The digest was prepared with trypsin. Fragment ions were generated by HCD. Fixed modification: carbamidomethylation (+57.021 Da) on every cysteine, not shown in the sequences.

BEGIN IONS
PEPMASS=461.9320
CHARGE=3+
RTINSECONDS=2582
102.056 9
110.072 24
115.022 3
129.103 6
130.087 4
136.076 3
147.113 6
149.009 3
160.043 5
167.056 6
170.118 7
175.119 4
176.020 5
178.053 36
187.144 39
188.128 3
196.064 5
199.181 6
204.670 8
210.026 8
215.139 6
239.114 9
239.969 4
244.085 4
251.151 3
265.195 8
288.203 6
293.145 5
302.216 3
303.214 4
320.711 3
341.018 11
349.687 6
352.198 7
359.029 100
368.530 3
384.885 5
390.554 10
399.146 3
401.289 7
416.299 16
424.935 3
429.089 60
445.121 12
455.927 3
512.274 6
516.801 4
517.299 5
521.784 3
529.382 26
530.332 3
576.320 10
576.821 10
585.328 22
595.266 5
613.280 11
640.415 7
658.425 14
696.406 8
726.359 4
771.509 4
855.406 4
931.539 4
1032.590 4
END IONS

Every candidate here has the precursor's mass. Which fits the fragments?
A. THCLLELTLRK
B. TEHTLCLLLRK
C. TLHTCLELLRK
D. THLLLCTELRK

C
b and y ions that find a matching peak: 5 for A, 6 for B, 16 for C and 7 for D.

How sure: 99%
Peak assignments:
m/z 102.056: immonium E
m/z 110.072: immonium H
m/z 129.103: y1-18
m/z 130.087: y1-17
m/z 147.113: y1
m/z 187.144: a2
m/z 215.139: b2
m/z 265.195: y4^2
m/z 303.214: y2
m/z 320.711: y5-18^2
m/z 352.198: b3
m/z 390.554: y9^3
m/z 399.146: internal-HTC
m/z 416.299: y3
m/z 455.927: parent-18^3
m/z 516.801: y8^2
m/z 517.299: y8^2 M+1
m/z 529.382: y4
m/z 576.320: y9-18^2
m/z 576.821: y9-18^2 M+1
m/z 585.328: y9^2
m/z 595.266: b5-18
m/z 613.280: b5
m/z 640.415: y5-18
m/z 658.425: y5
m/z 726.359: b6
m/z 771.509: y6
m/z 855.406: b7
m/z 931.539: y7
m/z 1032.590: y8